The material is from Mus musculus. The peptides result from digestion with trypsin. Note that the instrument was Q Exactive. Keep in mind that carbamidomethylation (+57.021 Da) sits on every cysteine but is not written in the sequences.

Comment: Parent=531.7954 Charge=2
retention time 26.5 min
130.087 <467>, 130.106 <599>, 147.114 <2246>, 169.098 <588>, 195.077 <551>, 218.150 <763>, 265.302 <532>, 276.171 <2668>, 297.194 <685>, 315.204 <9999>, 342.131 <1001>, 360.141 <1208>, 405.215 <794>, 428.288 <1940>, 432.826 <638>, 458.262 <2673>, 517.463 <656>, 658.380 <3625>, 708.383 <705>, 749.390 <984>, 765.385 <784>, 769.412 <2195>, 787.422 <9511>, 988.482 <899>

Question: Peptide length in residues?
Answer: 9 residues long.

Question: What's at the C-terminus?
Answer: Lysine (K)

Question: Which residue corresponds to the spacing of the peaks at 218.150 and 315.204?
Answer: Peak-to-peak difference 97.054; matches proline (P), residue mass 97.053.

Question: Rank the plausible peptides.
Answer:
1. FKETELPAK | 0.99

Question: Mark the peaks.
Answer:
y3 315.204
y7 787.422
y6 658.380
y8++ 458.262
b2 276.171
y1 147.114
y7-H2O 769.412
y4 428.288
int ETE 360.141
int ETE-H2O 342.131
b3 405.215
y2 218.150
y3-H2O 297.194
int PA 169.098
y1-NH3 130.087

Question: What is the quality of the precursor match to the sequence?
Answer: Computed m/z 531.7951, giving +0.5 ppm error.

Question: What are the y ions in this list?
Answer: y1, y2, y3, y4, y6, y7 and y8.

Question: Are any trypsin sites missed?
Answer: 1 in total, after K2.

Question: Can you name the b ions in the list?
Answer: b2 and b3.